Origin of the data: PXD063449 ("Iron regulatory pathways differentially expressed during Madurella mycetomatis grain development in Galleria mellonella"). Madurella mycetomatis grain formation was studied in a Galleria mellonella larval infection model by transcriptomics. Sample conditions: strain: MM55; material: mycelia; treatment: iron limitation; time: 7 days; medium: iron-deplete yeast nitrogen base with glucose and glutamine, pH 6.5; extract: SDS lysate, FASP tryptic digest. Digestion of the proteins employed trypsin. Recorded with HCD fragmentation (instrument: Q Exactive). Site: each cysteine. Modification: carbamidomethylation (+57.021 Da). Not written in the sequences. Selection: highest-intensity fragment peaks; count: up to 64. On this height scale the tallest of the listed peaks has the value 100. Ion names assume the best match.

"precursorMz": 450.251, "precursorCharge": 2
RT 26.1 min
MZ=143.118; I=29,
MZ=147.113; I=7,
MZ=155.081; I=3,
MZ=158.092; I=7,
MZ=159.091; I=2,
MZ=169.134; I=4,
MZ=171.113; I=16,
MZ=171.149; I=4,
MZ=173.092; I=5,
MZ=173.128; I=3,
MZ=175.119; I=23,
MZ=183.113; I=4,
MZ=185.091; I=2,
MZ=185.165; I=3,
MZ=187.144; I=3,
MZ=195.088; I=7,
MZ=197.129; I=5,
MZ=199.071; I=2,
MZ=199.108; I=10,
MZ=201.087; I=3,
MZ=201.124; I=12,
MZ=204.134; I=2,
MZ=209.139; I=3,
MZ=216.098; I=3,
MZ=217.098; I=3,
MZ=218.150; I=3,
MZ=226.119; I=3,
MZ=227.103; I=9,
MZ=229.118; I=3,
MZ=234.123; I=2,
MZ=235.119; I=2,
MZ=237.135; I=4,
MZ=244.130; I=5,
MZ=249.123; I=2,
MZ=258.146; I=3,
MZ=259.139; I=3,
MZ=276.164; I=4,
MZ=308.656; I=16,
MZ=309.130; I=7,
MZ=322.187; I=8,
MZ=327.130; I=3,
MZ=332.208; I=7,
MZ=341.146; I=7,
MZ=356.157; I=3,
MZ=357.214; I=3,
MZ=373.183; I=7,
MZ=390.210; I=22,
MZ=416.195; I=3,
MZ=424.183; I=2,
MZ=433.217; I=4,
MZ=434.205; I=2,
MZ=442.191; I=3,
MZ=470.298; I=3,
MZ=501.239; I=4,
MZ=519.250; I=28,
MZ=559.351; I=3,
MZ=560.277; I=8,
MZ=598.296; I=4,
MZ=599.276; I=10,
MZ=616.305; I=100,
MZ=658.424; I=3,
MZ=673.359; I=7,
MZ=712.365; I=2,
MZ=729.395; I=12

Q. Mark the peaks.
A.
175.119 → y1+
276.164 → y2+
390.210 → y3+
519.250 → y4+
616.305 → y5+
308.656 → y5++
729.395 → y6+
171.113 → b2+
158.092 → y1-NH3+
259.139 → y2-NH3+
373.183 → y3-NH3+
501.239 → y4-H2O+
598.296 → y5-H2O+
599.276 → y5-NH3+
712.365 → y6-NH3+
143.118 → a2+
199.108 → int. PE-CO
216.098 → int. NT
227.103 → int. PE
341.146 → int. PEN
442.191 → int. PENT

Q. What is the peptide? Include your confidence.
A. GLLPENTR
Posterior probability: 0.99

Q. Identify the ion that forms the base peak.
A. At m/z 616.305 the ion is y5+, which denotes the last 5 residues (PENTR), charge 1+.

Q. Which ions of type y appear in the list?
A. y1, y2, y3, y4, y5 and y6.

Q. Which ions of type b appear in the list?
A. b2.

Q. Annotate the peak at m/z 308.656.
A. m/z 308.656 corresponds to y5++, i.e. the last 5 residues (PENTR), charge 2+.